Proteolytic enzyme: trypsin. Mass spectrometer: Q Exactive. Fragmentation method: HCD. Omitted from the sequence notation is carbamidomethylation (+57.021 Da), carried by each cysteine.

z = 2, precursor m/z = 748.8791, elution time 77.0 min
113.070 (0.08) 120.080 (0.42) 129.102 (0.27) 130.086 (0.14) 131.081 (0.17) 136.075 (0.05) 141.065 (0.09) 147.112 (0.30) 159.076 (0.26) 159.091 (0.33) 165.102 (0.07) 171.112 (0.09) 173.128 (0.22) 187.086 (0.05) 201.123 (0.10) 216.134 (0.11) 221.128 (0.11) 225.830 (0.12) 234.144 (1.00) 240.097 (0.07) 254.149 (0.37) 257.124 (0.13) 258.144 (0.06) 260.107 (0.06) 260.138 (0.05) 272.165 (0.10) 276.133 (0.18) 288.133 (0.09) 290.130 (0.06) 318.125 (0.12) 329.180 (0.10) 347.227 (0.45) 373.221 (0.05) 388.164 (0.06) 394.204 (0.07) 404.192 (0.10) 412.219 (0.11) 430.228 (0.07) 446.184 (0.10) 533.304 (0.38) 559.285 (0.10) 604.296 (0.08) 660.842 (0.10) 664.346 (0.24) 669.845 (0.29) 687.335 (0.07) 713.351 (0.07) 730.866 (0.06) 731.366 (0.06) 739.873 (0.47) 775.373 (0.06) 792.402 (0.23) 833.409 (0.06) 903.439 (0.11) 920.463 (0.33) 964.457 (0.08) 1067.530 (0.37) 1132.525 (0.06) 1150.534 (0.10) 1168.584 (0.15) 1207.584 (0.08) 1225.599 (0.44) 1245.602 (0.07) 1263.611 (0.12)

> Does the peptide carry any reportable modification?
None.

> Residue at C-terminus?
K, lysine.

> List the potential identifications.
- ASLGTFQQMWISK (confidence 99%)

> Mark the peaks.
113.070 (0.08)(unknown) 120.080 (0.42)(imm F) 129.102 (0.27)(y1-H2O) 130.086 (0.14)(y1-NH3) 131.081 (0.17)(a2) 136.075 (0.05)(unknown) 141.065 (0.09)(b2-H2O) 147.112 (0.30)(y1) 159.076 (0.26)(b2) 159.091 (0.33)(imm W) 165.102 (0.07)(unknown) 171.112 (0.09)(int. LG) 173.128 (0.22)(int. SL-CO) 187.086 (0.05)(unknown) 201.123 (0.10)(int. SL) 216.134 (0.11)(y2-H2O) 221.128 (0.11)(unknown) 225.830 (0.12)(unknown) 234.144 (1.00)(y2) 240.097 (0.07)(unknown) 254.149 (0.37)(b3-H2O) 257.124 (0.13)(int. QQ) 258.144 (0.06)(int. SLG) 260.107 (0.06)(int. QM) 260.138 (0.05)(unknown) 272.165 (0.10)(unknown) 276.133 (0.18)(int. FQ) 288.133 (0.09)(unknown) 290.130 (0.06)(int. MW-CO) 318.125 (0.12)(int. MW) 329.180 (0.10)(b4) 347.227 (0.45)(y3) 373.221 (0.05)(unknown) 388.164 (0.06)(int. QQM) 394.204 (0.07)(unknown) 404.192 (0.10)(int. FQQ) 412.219 (0.11)(b5-H2O) 430.228 (0.07)(b5) 446.184 (0.10)(int. QMW) 533.304 (0.38)(y4) 559.285 (0.10)(b6-H2O) 604.296 (0.08)(y10-H2O 2+) 660.842 (0.10)(y11-H2O 2+) 664.346 (0.24)(y5) 669.845 (0.29)(y11 2+) 687.335 (0.07)(b7-H2O) 713.351 (0.07)(y12 2+) 730.866 (0.06)(unknown) 731.366 (0.06)(unknown) 739.873 (0.47)(prec-H2O 2+) 775.373 (0.06)(y6-NH3) 792.402 (0.23)(y6) 833.409 (0.06)(b8) 903.439 (0.11)(y7-NH3) 920.463 (0.33)(y7) 964.457 (0.08)(b9) 1067.530 (0.37)(y8) 1132.525 (0.06)(b10-H2O) 1150.534 (0.10)(b10) 1168.584 (0.15)(y9) 1207.584 (0.08)(y10-H2O) 1225.599 (0.44)(y10) 1245.602 (0.07)(b11-H2O) 1263.611 (0.12)(b11)

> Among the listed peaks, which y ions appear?
y1, y2, y3, y4, y5, y6, y7, y8, y9, y10, y11 and y12.

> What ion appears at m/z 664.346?
What appears at m/z 664.346 is y5, namely the last 5 residues (MWISK), charge 1+.

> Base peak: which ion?
m/z: 234.144 | Ion: y2 | Description: the last 2 residues (SK), charge 1+